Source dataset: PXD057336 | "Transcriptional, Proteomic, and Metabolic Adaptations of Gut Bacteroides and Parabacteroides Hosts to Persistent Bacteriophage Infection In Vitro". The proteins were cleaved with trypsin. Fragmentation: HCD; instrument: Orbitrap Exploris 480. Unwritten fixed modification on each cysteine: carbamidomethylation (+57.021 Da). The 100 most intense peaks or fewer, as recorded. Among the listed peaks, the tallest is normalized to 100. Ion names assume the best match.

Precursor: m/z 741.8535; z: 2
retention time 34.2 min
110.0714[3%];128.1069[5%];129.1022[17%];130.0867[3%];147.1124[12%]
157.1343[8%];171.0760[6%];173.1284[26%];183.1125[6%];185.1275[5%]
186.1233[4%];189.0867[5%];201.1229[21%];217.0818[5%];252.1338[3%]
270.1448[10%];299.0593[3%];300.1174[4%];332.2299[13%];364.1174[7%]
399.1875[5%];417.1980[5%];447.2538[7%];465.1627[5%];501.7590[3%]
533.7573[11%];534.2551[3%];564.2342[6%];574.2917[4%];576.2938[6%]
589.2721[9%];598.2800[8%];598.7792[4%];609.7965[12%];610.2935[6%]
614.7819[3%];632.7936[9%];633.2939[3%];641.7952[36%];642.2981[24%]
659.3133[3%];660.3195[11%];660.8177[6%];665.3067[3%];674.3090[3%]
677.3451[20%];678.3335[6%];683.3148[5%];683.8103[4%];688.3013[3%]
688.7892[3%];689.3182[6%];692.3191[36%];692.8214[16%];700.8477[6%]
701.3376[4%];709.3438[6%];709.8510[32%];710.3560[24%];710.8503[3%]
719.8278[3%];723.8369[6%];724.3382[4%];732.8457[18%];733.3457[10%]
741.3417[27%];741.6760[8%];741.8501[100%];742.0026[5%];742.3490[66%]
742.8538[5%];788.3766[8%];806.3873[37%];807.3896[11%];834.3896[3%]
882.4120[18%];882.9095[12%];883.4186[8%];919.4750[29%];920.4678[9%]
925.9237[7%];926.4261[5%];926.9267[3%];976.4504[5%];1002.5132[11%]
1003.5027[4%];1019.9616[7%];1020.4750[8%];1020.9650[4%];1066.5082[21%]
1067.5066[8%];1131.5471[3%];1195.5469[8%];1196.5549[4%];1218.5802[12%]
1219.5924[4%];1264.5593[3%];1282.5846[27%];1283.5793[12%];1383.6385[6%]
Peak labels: p^2 (741.8501), p^2 isotope (742.3490), y7 (806.3873), y11^2 (641.7952), y12^2 (692.3191), p-CH4SO^2 (709.8510), y8 (919.4750), y11 (1282.5846), a2 (173.1284), p-CH4SO^2 isotope (710.3560), y11^2 isotope (642.2981), b2 (201.1229), y9 (1066.5082), y6 (677.3451), p-H2O^2 (732.8457), y1-H2O (129.1022), y12^2 isotope (692.8214), y3 (332.2299), y11 isotope (1283.5793), y11-CH4SO (1218.5802), y1 (147.1124), y11-CH4SO^2 (609.7965), y6-NH3 (660.3195), y7 isotope (807.3896), y9^2 (533.7573), y9-CH4SO (1002.5132), p-H2O^2 isotope (733.3457), b3-H2O (270.1448), y10-H2O^2 (589.2721), y11-H2O^2 (632.7936), y10 (1195.5469), y10^2 (598.2800), y9 isotope (1067.5066), y7-H2O (788.3766), int. SEM(+15.99) (364.1174), y4 (447.2538), b5 (564.2342), y11-CH4SO^2 isotope (610.2935), b2-H2O (183.1125), int. TS-H2O (171.0760), y12 (1383.6385), y5 (576.2938), y12-H2O^2 (683.3148), b4 (417.1980), int. TS (189.0867), b4-H2O (399.1875), p^2 2nd isotope (742.8538), int. SE (217.0818), int. TSEM(+15.99) (465.1627), y12-H2O^2 isotope (683.8103), y11-CH4SO isotope (1219.5924), y10^2 isotope (598.7792), y10 isotope (1196.5549), int. GK (186.1233), y9^2 isotope (534.2551), y10-CH4SO (1131.5471), y1-NH3 (130.0867), y11-H2O^2 isotope (633.2939), y9-CH4SO^2 (501.7590), y11-H2O (1264.5593), b6-H2O (659.3133)
First choice: VTSEM(+15.99)IETEDGKK (99%)
Chemical formula: C60H103N15O26S
Calculated monoisotopic mass: 1481.6919 Da
Cleavages seen: 11 of 12
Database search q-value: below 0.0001